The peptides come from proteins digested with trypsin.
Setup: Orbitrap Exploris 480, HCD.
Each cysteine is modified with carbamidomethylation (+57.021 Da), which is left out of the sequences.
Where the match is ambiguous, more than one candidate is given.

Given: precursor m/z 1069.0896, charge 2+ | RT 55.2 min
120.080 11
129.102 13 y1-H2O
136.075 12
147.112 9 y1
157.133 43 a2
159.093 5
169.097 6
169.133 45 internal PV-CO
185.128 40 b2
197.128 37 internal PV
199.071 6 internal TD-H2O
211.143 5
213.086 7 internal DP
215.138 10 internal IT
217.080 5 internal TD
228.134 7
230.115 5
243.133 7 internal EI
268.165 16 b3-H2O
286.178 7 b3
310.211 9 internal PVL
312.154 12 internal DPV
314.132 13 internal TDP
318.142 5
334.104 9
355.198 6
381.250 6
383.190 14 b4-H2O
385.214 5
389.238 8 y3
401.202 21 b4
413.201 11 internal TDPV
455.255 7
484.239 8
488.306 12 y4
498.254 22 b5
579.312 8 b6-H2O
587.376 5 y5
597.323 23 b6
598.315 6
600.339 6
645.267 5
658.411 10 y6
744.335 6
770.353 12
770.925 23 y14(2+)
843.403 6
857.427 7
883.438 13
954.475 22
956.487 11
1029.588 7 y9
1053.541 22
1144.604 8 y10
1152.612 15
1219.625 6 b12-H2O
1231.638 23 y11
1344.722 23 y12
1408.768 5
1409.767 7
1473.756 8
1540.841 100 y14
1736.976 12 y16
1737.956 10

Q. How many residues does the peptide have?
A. Number of residues: 20.

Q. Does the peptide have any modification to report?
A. No, there is none to report.

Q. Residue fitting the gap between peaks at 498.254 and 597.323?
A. It works out to 99.069, which fits valine (V) (residue mass 99.068).

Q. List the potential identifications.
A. AITDPVPVLSDEEIAVVLEK [99%]

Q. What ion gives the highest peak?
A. The peak at m/z 1540.841 comes from y14, that is, the last 14 residues (PVLSDEEIAVVLEK), charge 1+.

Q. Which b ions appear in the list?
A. b2, b3, b4, b5 and b6.

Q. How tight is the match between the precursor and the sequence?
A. Calculated m/z 1069.0856 implies an error of +3.8 ppm.